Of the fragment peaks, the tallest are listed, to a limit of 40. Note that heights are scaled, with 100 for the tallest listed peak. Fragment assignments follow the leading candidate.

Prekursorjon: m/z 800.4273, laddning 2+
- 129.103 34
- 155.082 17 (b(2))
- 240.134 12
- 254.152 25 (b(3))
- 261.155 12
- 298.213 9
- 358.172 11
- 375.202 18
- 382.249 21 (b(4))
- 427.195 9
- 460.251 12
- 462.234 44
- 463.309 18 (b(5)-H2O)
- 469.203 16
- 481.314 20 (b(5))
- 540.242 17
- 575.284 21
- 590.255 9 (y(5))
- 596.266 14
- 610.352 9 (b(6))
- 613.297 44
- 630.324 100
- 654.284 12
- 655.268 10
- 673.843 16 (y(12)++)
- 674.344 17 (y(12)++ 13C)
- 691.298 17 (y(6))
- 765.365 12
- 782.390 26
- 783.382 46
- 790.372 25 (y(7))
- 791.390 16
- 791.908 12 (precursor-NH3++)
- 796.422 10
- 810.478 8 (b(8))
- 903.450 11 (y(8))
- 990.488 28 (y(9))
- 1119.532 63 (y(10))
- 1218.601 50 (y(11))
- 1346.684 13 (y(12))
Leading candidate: PGVKVESLVTDENGR
Match confidence: 99%
Modifications: none | Molecular formula: C67H114N20O25 | Theoretical neutral mass: 1598.8264 Da | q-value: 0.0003 | Residues the ladder does not order: P1-G2, D11-R15

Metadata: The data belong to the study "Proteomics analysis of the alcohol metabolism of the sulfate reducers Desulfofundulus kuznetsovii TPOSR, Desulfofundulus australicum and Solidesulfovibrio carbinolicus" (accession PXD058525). Recorded for this sample: material: cells; genotype: wild type; treatment: electron donor: methanol; dose: 20 mM; medium: sulfate basal medium with cobalt and vitamin B12; time: mid-exponential phase. Protein digestion was performed with trypsin. These are HCD spectra acquired on Orbitrap Exploris 480.